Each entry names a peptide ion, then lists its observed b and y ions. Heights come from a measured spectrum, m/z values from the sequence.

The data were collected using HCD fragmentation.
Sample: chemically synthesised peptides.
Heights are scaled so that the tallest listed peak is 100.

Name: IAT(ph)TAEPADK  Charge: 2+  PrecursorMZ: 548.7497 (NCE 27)
147.11	11	y1
185.13	89	b2
262.14	11	y2
333.18	4	y3
366.14	25	b3
366.18	6	y7++
430.23	100	y4
467.19	4	b4
492.21	13	y9++
538.23	2	b5
559.27	35	y5
630.31	82	y6
667.27	7	b6
731.36	75	y7
912.37	48	y8
950.39	2	b9
983.41	42	y9

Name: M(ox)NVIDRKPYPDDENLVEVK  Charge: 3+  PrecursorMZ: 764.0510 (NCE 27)
147.11	40	y1
246.18	100	y2
262.09	60	b2
361.15	80	b3
567.29	40	b9++
579.29	80	y10++
730.85	20	b12++
851.44	60	y14++
852.39	40	b14++
873.46	20	b7
908.93	80	b15++
958.46	20	b16++
965.50	100	y16++
1015.03	40	y17++
1022.99	100	b17++
1072.52	40	b18++
1133.58	20	b9
1157.57	80	y10

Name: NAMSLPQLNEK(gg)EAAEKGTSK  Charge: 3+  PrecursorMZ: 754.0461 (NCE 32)
147.11	2	y1
186.09	16	b2
234.14	2	y2
317.13	12	b3
392.21	6	y4
404.16	5	b4
520.31	4	y5
649.35	3	y6
703.35	3	y12++
720.39	4	y7
759.89	5	y13++
791.43	5	y8
823.92	3	y14++
855.44	4	b8
872.45	100	y15++
920.47	6	y9
928.99	9	y16++
972.51	13	y17++
1038.03	11	y18++
1162.61	4	y10
1291.65	3	y11
1405.69	7	y12
1518.78	4	y13

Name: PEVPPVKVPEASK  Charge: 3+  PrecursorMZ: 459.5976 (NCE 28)
147.11	7	y1
227.10	44	b2
234.14	7	y2
266.14	14	y5++
305.18	15	y3
315.68	6	y6++
326.17	24	b3
374.22	4	b7++
379.72	8	y7++
423.22	22	b4
423.76	19	b8++
434.22	3	y4
477.78	10	y9++
520.28	9	b5
526.31	100	y10++
531.28	98	y5
536.81	2	b10++
572.32	2	b11++
575.85	17	y11++
619.34	43	b6
630.35	30	y6
640.37	12	y12++
747.44	9	b7
758.44	19	y7
846.51	3	b8
857.51	2	y8
954.56	11	y9
1051.61	3	y10

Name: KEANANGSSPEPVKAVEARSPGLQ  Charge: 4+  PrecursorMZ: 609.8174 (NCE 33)
147.08	100	y1
258.14	7	b2
260.16	4	y2
314.66	7	b6++
329.18	7	b3
343.17	12	b7++
414.23	10	y4
443.22	7	b4
514.26	22	b5
526.63	18	y15+++
578.33	24	y11++
676.39	42	y13++
685.33	12	b7
703.36	14	y21+++
705.35	7	b14++
726.37	16	b22+++
727.04	13	y22+++
728.40	19	y7
740.87	8	b15++
772.36	13	b8
789.44	53	y15++
832.95	17	y16++
857.45	31	y8
859.39	17	b9
904.98	8	y18++
956.52	18	y9
1027.55	28	y10
1155.65	11	y11

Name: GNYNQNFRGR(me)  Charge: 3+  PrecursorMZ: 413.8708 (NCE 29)
172.07	15	b2
189.13	9	y1
201.63	3	y3++
246.16	5	y2
275.17	12	y4++
332.19	19	y5++
335.14	1	b3
396.22	49	y6++
453.24	86	y7++
534.77	100	y8++

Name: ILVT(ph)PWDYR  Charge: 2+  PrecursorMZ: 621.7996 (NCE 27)
175.12	9	y1
227.18	99	b2
326.24	15	b3
338.18	51	y2
368.67	9	y5++
453.21	8	y3
508.72	29	y7++
565.26	19	y8++
736.34	100	y5
917.36	18	y6
1016.42	63	y7
1129.51	8	y8

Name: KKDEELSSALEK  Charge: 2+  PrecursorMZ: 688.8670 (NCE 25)
147.11	27	y1
257.20	29	b2
276.16	17	y2
372.22	13	b3
389.24	9	y3
501.27	5	b4
547.31	6	y5
551.29	8	b10++
615.81	13	b11++
624.82	100	y11++
630.31	8	b5
634.34	12	y6
743.39	12	b6
747.42	10	y7
830.43	4	b7
876.47	6	y8
988.49	10	b9
1005.51	18	y9
1101.58	21	b10
1120.54	62	y10
1230.62	26	b11
1248.63	29	y11

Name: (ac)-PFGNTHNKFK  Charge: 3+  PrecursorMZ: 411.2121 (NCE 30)
147.11	20	y1
287.14	3	b2
294.18	9	y2
337.19	3	y5++
387.72	5	y6++
422.28	2	y3
444.74	9	y7++
473.25	43	y8++
536.32	10	y4
546.78	100	y9++
673.38	8	y5
774.43	5	y6

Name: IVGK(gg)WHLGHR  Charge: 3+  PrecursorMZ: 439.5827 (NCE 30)
175.12	16	y1
213.16	9	b2
310.17	2	y5++
312.18	5	y2
369.20	24	y3
403.21	7	y6++
482.28	23	y4
524.28	19	y7++
552.79	100	y8++
602.33	54	y9++
619.34	27	y5
805.42	27	y6
835.46	3	b6

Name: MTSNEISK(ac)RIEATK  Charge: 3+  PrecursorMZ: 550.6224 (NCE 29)
147.11	7	y1
233.10	15	b2
248.16	7	y2
319.20	7	y3
448.24	2	y4
487.79	9	y8++
544.33	13	y9++
545.27	2	b9++
608.85	9	y10++
665.87	15	y11++
709.39	100	y12++
717.43	1	y6
759.91	72	y13++
887.53	2	y7
974.56	6	y8
1087.65	3	y9
1216.69	1	y10